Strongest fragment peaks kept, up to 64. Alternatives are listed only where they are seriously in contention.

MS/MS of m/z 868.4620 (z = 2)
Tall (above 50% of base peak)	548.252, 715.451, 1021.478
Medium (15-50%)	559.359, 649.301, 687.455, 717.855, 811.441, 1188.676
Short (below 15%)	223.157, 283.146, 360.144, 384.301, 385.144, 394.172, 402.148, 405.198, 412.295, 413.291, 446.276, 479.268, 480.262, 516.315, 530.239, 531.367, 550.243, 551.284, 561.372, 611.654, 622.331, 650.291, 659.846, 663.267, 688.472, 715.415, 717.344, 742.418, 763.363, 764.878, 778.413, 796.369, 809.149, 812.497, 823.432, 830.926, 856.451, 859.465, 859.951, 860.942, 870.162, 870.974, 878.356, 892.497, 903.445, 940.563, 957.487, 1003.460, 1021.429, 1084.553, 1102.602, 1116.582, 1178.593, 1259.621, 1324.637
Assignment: KGLLFGVPGAFTPGC(+57.02)SK, 0.65; or KGILFGVPGAFTPGC(+57.02)SK, 0.30
Neutral mass: 1734.909 Da
Peaks accounted for (first sequence):
384.301,a4
394.172,y3
402.148,internal PGC(+57.02)S
412.295,b4
530.239,y5-H2O
531.367,a5
548.252,y5
559.359,b5
649.301,y6
687.455,a7
715.451,b7
796.369,y7
812.497,b8
859.465,parent-H2O^2
859.951,parent-NH3^2
940.563,b10
1003.460,y10-H2O
1021.478,y10
1188.676,b12
1324.637,y13

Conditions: Taxonomy: Adineta vaga. The sample: material: whole animal soluble protein extract. Enzymatic digestion was performed using trypsin. The spectra were recorded on timsTOF Pro.